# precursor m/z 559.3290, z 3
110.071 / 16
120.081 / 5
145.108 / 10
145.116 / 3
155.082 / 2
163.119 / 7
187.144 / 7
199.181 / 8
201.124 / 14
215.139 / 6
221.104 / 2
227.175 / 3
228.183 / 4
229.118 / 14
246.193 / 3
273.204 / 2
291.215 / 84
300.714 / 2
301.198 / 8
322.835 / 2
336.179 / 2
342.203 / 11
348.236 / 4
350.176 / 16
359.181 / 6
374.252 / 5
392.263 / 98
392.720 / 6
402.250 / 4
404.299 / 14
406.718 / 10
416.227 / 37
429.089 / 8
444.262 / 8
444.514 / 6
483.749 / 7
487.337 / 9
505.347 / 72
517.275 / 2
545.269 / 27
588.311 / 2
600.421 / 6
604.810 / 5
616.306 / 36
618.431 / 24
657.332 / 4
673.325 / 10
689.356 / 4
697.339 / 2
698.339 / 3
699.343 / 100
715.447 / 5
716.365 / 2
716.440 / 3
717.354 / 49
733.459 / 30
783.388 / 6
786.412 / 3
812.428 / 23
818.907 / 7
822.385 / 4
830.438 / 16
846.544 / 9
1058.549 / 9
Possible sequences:
1. (+144.10)-GVDEATIIDILTK(+144.10) | near certain
Elemental formula: C69[13C]6H130N16[15N]2O24 | Precursor mass error: +0.3 ppm | Bond coverage: 11 of 12 | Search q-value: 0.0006 | Protein: Annexin A1 (ANXA1, P04083) | Protein positions: 59-71 | Organism: Homo sapiens
Peak annotations:
110.071 / 16 = none
120.081 / 5 = none
145.108 / 10 = intact tag
145.116 / 3 = none
155.082 / 2 = none
163.119 / 7 = none
187.144 / 7 = int TI-CO
199.181 / 8 = int II-CO
201.124 / 14 = int ID-CO
215.139 / 6 = int TI
221.104 / 2 = none
227.175 / 3 = int II
228.183 / 4 = none
229.118 / 14 = int ID
246.193 / 3 = none
273.204 / 2 = a2
291.215 / 84 = y1
300.714 / 2 = y4-H2O^2+
301.198 / 8 = b2
322.835 / 2 = none
336.179 / 2 = none
342.203 / 11 = int IID
348.236 / 4 = none
350.176 / 16 = none
359.181 / 6 = none
374.252 / 5 = y2-H2O
392.263 / 98 = y2
392.720 / 6 = none
402.250 / 4 = none
404.299 / 14 = none
406.718 / 10 = none
416.227 / 37 = b3
429.089 / 8 = none
444.262 / 8 = none
444.514 / 6 = none
483.749 / 7 = none
487.337 / 9 = y3-H2O
505.347 / 72 = y3
517.275 / 2 = a4
545.269 / 27 = b4
588.311 / 2 = a5
600.421 / 6 = y4-H2O
604.810 / 5 = none
616.306 / 36 = b5
618.431 / 24 = y4
657.332 / 4 = none
673.325 / 10 = none
689.356 / 4 = a6
697.339 / 2 = none
698.339 / 3 = none
699.343 / 100 = b6-H2O
715.447 / 5 = y5-H2O
716.365 / 2 = none
716.440 / 3 = none
717.354 / 49 = b6
733.459 / 30 = y5
783.388 / 6 = none
786.412 / 3 = none
812.428 / 23 = b7-H2O
818.907 / 7 = none
822.385 / 4 = none
830.438 / 16 = b7
846.544 / 9 = y6
1058.549 / 9 = b9

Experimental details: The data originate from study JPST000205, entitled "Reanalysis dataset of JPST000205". The sample analysed here came from Homo sapiens. Quantitative proteomics comparing a metastatic clone of the colorectal cancer cell line HCT116 with its non-metastatic parent clone. Samples were iTRAQ 4-plex labelled (metastatic: 116/117. Sample conditions: strain: HCT116; material: cells; health: colorectal cancer; itraq mix: metastatic clone (116, 117) vs non-metastatic parent clone (114, 115). The peptides result from digestion with trypsin. Mass spectrometer used: LTQ Orbitrap Velos.